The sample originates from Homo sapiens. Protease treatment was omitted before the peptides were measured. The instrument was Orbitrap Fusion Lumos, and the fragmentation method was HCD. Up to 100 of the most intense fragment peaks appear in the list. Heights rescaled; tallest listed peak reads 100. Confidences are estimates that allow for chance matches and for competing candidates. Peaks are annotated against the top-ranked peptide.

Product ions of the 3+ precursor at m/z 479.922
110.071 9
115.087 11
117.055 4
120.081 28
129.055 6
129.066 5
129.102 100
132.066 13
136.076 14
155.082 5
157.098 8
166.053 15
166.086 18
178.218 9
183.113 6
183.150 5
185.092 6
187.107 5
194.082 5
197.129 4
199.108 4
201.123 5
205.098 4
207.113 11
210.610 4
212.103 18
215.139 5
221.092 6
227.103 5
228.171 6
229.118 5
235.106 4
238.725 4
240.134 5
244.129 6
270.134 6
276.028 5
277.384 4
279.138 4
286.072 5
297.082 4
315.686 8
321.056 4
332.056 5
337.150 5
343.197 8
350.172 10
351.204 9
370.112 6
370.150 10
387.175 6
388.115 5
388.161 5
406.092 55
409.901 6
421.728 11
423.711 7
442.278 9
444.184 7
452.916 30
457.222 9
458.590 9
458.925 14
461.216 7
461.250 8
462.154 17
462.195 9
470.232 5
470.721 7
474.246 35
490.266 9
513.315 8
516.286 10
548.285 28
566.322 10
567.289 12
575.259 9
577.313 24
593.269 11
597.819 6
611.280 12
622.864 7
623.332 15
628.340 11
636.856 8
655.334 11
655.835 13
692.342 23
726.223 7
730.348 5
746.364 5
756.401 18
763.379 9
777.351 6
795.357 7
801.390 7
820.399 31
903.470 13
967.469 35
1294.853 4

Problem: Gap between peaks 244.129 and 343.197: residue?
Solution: Measured gap 99.068 versus residue mass 99.068: a match to valine (V).

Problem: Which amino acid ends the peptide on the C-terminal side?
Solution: M, methionine.

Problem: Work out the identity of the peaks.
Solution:
120.081 → immonium F
166.053 → y1
215.139 → y2-CH4SO
227.103 → b2-NH3
244.129 → b2
279.138 → y2
343.197 → b3
350.172 → y3
442.278 → y4-CH4SO
458.590 → p-CH4SO(3+)
458.925 → p-CH4SO(3+) M+1
474.246 → p-NH3(3+)
490.266 → int(DVKF)
513.315 → y5-CH4SO
516.286 → y10-CH4SO(2+)
548.285 → y10(2+)
577.313 → y5
597.819 → y11(2+)
623.332 → y12-CH4SO(2+)
628.340 → b12-NH3(2+)
636.856 → b12(2+)
655.334 → y12(2+)
655.835 → y12(2+) M+1
692.342 → y6
756.401 → y8-CH4SO
763.379 → y7
820.399 → y8
903.470 → y9-CH4SO
967.469 → y9

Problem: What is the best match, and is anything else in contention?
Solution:
1. KDVKFGADARALM[Oxidation] [0.99]

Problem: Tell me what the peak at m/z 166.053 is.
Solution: m/z 166.053 is y1: the last residue (M), charge 1+.

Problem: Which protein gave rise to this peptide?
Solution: 60 kDa heat shock protein, mitochondrial (HSPD1, P10809), residues 28 to 40.

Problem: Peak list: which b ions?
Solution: b2, b3 and b12.